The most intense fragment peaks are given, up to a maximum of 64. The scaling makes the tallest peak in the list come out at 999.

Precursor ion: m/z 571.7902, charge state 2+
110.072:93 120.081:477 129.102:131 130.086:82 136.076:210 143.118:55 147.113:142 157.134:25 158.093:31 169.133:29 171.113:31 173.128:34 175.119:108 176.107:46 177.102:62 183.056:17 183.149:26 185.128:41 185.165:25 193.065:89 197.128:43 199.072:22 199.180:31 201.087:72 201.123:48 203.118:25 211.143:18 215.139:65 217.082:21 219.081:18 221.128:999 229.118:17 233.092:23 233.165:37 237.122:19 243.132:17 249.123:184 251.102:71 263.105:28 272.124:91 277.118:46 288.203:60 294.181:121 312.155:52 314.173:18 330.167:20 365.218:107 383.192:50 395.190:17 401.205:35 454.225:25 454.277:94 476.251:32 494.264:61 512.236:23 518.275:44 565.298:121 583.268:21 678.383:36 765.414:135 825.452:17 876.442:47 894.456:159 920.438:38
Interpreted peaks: 147.113 [y1 +K], 294.181 [y2 +F], 365.218 [y3 +A], 494.264 [y4 +E], 565.298 [y5 +A], 678.383 [y6 +I], 765.414 [y7 +S], 894.456 [y8 +E], 249.123 [b2 +TF], 129.102 [y1-H2O], 130.086 [y1-NH3], 476.251 [y4-H2O], 876.442 [y8-H2O], 221.128 [a2], 157.134 [int(IA-CO)], 173.128 [int(SI-CO)], 185.128 [int(IA)], 199.072 [int(ES-H2O)], 201.087 [int(AE)], 201.123 [int(SI)], 217.082 [int(ES)], 272.124 [int(AEA)], 277.118 [int(FE)], 312.155 [int(ESI-H2O)], 314.173 [int(IAE)], 330.167 [int(ESI)], 401.205 [int(ESIA)], 120.081 [Imm-F]
First choice: TFESIAEAFK
Reliability: 99%
Next best: none
Modifications: none; Formula: C53H79N11O17; Matched intensity: 67%; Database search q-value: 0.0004; Measured neutral mass: 1141.566 Da

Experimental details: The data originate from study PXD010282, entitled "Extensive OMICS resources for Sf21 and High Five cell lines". Species listed for the study: Spodoptera frugiperda and Trichoplusia ni. Recorded for this sample: strain: Sf21; material: cells; extract: tryptic peptides, high pH reversed-phase prefractionated; method: MaxQuant Andromeda peak list, HCD FTMS. The proteins had been digested by trypsin. Multiply charged fragments may be listed at their singly charged m/z, since the data were charge-deconvoluted.